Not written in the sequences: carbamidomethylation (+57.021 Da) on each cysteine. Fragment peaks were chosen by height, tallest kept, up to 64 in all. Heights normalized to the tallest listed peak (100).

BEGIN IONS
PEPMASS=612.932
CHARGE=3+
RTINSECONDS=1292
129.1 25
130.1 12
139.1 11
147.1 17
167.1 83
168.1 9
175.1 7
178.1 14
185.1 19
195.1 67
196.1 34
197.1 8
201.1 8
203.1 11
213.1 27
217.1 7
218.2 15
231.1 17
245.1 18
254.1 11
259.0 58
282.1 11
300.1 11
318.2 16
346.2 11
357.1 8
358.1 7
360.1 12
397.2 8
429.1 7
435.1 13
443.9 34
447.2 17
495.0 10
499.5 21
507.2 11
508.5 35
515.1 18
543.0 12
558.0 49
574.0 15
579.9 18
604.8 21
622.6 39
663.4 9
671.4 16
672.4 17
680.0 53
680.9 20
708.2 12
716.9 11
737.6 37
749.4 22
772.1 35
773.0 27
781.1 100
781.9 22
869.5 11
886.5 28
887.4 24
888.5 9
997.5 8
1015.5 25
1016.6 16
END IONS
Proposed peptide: EM[Oxidation]SDDEVEHNRFNAK
P(correct): 99%
Modified residues: oxidation on M2
Formula: C74H113N23O30S
Share of listed intensity explained: 42%
From protein: Siderophore binding protein (MSMEG_5191, A0R2Q0)
Location: 146-160
Taxon: Mycolicibacterium smegmatis
Precursor neutral mass: 1835.774 Da
Order taken from the database: E1-M2, N10-N13
Ion assignments: y13(2+) = 781.1, b2-H2O = 259.0, y11(2+) or b11(2+) = 680.0, y9(2+) = 558.0, y10(2+) = 622.6, y12(2+) = 737.6, y8(2+) = 508.5, y7(2+) = 443.9, y7 = 886.5, y1-H2O = 129.1, y8 = 1015.5, y6 = 749.4, y1 = 147.1, y8 13C = 1016.6, y2 = 218.2, b3-H2O = 346.2, y2-NH3 = 201.1, y8-H2O = 997.5

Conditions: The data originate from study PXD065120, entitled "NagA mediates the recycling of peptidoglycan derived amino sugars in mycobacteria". The analysed material came from Mycolicibacterium smegmatis. Sample conditions: material: whole cells; medium: Middlebrook 7H9; time: mid-exponential phase (OD600 0.8); genotype: nagA deletion mutant. Enzyme: trypsin. What were the spectra measured on? Orbitrap Fusion. Low-resolution MS/MS; allow 0.5 m/z on fragment masses.